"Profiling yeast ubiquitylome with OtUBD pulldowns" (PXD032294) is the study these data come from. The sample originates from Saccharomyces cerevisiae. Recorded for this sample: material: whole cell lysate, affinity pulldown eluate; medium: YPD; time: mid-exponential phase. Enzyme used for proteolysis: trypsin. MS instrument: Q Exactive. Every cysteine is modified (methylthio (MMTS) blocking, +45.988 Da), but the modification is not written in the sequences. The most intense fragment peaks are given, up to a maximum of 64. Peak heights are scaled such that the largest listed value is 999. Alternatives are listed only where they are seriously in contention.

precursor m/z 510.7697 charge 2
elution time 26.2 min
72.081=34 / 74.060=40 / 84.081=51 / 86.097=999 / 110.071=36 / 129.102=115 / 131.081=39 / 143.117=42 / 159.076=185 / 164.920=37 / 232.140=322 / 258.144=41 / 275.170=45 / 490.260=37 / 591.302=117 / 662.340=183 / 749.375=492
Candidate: TGISATSQQK - 0.99
Modified residues: none | Formula: C41H73N13O17 | Theoretical neutral mass: 1019.5247 Da | Bond coverage: 6 of 9 | Organism: Saccharomyces cerevisiae | Order not shown by the fragments: T1-G2, S7-Q8, Q9-K10
What each peak is:
ion	m/z
L/I immonium	86.10
y7	749.38
b2	159.08
y6	662.34
y5	591.30
y1-H2O	129.10
K-NH3 immonium	84.08
y2	275.17
y2-NH3	258.14
a1	74.06
a2	131.08
y4	490.26